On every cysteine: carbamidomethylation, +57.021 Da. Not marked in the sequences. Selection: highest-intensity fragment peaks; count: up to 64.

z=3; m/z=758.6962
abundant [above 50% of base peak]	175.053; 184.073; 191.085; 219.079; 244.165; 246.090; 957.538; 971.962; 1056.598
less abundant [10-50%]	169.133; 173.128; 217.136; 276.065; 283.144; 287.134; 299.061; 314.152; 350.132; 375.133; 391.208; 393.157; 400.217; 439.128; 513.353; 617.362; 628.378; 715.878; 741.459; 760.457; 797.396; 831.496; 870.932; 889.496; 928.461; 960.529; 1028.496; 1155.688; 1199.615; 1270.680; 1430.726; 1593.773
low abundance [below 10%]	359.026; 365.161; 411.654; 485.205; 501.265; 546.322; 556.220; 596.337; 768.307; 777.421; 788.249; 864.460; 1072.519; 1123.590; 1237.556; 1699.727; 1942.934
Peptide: MSISDFYCDVVSELDRLPK (almost certain, 99%)
Modifications: only the fixed ones; Elemental formula: C99H156N24O33S2; Precursor mass error: -1.8 ppm; Matched intensity: 54%; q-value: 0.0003; Protein match: Uncharacterized protein (LOC106570873, A0ABM3CXL7); Protein positions: 567-585; Protein's organism: Salmo salar; Measured neutral mass: 2273.067 Da
Fragment ions: 957.538 y8; 1056.598 y9; 244.165 y2; 219.079 b2; 971.962 y16²⁺; 191.085 a2; 1270.680 y11; 513.353 y4; 350.132 int SDF; 314.152 b3-H2O; 1155.688 y10; 1430.726 y12; 741.459 y6; 870.932 y14²⁺; 439.128 int YCD; 276.065 int CD; 797.396 y13²⁺; 1028.496 y17²⁺; 628.378 y5; 375.133 int CDV; 1593.773 y13; 715.878 y12²⁺; 928.461 y15²⁺; 1942.934 y16

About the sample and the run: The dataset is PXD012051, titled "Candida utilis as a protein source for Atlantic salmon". Derived from Salmo salar. Conditions of this sample: material: blood plasma. The proteins had been digested by trypsin. The data come from Q Exactive.